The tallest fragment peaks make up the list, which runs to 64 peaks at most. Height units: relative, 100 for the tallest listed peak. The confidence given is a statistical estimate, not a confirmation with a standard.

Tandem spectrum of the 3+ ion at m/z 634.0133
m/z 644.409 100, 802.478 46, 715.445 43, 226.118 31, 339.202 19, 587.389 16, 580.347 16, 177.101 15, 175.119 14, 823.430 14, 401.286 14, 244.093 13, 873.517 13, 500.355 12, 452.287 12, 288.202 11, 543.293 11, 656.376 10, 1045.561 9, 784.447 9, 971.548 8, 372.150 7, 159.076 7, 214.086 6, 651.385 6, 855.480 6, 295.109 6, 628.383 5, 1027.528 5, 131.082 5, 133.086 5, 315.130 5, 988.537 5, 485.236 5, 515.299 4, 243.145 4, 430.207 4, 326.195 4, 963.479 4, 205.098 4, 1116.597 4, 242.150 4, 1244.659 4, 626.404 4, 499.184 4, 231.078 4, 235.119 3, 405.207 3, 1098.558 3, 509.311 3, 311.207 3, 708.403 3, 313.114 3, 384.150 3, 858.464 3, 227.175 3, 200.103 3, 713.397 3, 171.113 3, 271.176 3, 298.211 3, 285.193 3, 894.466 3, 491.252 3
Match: GFPQILGAAGN(deam)ASAGSVLLR
Estimated probability: 0.99
Formula: C84H138N24O26
Explained intensity: 81%
Cleavages seen: 17 of 19
Protein match: Receptor-type tyrosine-protein phosphatase S (Ptprs, A0A9J7G003)
Protein positions: 906-925
Taxon: Cricetulus griseus
Observed mass: 1899.018 Da
Stretches of unproven order: G1-F2, P3-Q4
Ion assignments:
m/z 644.409 100 "y6", 802.478 46 "y8", 715.445 43 "y7", 226.118 31 "PQ internal", 339.202 19 "PQI internal", 587.389 16 "y5", 580.347 16 "PQILGA internal", 177.101 15 "a2", 175.119 14 "y1", 823.430 14 "unassigned", 401.286 14 "y3", 244.093 13 "AGN(deam) internal", 873.517 13 "y9", 500.355 12 "y4", 452.287 12 "PQIL internal", 288.202 11 "y2", 543.293 11 "b5", 656.376 10 "b6", 1045.561 9 "y11", 784.447 9 "unassigned", 971.548 8 "unassigned", 372.150 7 "unassigned", 159.076 7 "AS internal", 214.086 6 "unassigned", 651.385 6 "unassigned", 855.480 6 "b9", 295.109 6 "unassigned", 628.383 5 "a6", 1027.528 5 "b11", 131.082 5 "AS-CO internal", 133.086 5 "unassigned", 315.130 5 "AAGN(deam) internal", 988.537 5 "y10", 485.236 5 "unassigned", 515.299 4 "a5", 243.145 4 "unassigned", 430.207 4 "b4", 326.195 4 "unassigned", 963.479 4 "unassigned", 205.098 4 "b2", 1116.597 4 "y12", 242.150 4 "QI internal", 1244.659 4 "y14", 626.404 4 "y6-H2O", 499.184 4 "unassigned", 231.078 4 "unassigned", 235.119 3 "unassigned", 405.207 3 "unassigned", 1098.558 3 "b12", 509.311 3 "PQILG internal", 311.207 3 "unassigned", 708.403 3 "unassigned", 313.114 3 "unassigned", 384.150 3 "unassigned", 858.464 3 "unassigned", 227.175 3 "IL internal", 200.103 3 "GAA internal", 713.397 3 "b7", 171.113 3 "LG internal", 271.176 3 "y2-NH3", 298.211 3 "unassigned", 285.193 3 "y5-H2O²⁺", 894.466 3 "unassigned", 491.252 3 "unassigned"

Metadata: Sampled organism(s): Cricetulus griseus. The sample: strain: CHO cells; material: cells; extract: cell surface capture N-glycopeptides (biotin hydrazide, streptavidin, PNGaseF release). enzyme=trypsin. MS instrument: Q Exactive HF-X.